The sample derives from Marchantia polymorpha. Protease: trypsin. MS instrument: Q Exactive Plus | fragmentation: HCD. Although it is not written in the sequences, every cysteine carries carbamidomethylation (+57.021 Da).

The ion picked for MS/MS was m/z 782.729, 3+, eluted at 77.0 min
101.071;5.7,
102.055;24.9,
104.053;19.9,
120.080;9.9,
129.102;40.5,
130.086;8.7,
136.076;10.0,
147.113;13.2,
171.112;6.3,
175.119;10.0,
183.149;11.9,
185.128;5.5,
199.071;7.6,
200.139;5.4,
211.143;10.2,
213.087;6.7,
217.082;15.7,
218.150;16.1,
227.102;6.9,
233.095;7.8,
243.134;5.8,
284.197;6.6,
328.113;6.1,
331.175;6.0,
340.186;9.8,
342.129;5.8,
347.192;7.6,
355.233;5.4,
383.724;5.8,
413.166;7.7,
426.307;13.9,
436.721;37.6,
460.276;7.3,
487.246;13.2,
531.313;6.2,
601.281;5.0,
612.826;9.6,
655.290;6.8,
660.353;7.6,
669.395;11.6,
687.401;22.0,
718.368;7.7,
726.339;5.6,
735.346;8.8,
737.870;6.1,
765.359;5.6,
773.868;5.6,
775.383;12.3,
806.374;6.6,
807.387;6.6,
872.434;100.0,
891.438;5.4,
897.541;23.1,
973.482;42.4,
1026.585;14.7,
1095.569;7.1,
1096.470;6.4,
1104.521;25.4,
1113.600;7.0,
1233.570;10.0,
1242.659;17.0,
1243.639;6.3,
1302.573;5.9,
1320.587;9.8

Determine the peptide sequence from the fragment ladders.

The precursor has m/z 782.729 and charge 3+, which gives a neutral mass of 2345.165 Da.

y ladder, starting at 19.018 for water plus a proton, read from the C-terminus:
y1 147.113: +128.095 = K
y2 218.150: +71.037 = A
y3 347.192: +129.042 = E
y4 460.276: +113.084 = L/I
y5 531.313: +71.037 = A
y6 660.353: +129.040 = E
y7 775.383: +115.030 = D
y8 872.434: +97.051 = P
y9 973.482: +101.048 = T
y10 1104.521: +131.039 = M
y11 1233.570: +129.049 = E
y12 1320.587: +87.017 = S
From the last y ion to the intact peptide (MH+): 1025.59 = unidentified residues

b-ion ladder, read starting at the N-terminus, from a single proton (1.007):
b? 426.307: +425.300 = unidentified residues
b? 687.401: +261.094 = a gap, perhaps C(+57.02) + T, or F + N, or M(+15.99) + N
b? 897.541: +210.140 = a gap, perhaps L/I + P
b? 1026.585: +129.044 = E
b? 1113.600: +87.015 = S
b? 1242.659: +129.059 = E

That gives {425.300}{261.094}{210.140}ESEMTPDEALEAK; these steps do not settle the rest. Read L as L or I.

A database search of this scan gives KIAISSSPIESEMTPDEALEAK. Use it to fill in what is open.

425.300 Da is KIAI, whose residues add up to 425.300.
261.094 Da is SSS, whose residues add up to 261.096.
210.140 Da is PI, whose residues add up to 210.137.
Peptide mass: 2345.167 Da (calculated).

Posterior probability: 99%
Interpreted peaks: [(102.06, "imm(E)"), (104.05, "imm(M)"), (129.10, "y1-H2O"), (130.09, "y1-NH3"), (147.11, "y1"), (183.15, "internal PI-CO"), (185.13, "internal IA"), (199.07, "internal ES-H2O"), (200.14, "y2-H2O"), (211.14, "internal PI"), (213.09, "internal PD"), (217.08, "internal ES"), (218.15, "y2"), (233.10, "internal MT"), (243.13, "internal IE"), (340.19, "internal PIE"), (342.13, "internal PDE"), (347.19, "y3"), (383.72, "b8-H2O++"), (413.17, "internal PDEA"), (426.31, "b4"), (436.72, "y8++"), (460.28, "y4"), (487.25, "y9++"), (531.31, "y5"), (612.83, "b12-H2O++"), (655.29, "internal PDEALE"), (660.35, "y6"), (669.40, "b7-H2O"), (687.40, "b7"), (737.87, "b14++"), (775.38, "y7"), (872.43, "y8"), (897.54, "b9"), (973.48, "y9"), (1026.59, "b10"), (1104.52, "y10"), (1113.60, "b11"), (1233.57, "y11"), (1242.66, "b12"), (1302.57, "y12-H2O"), (1320.59, "y12")]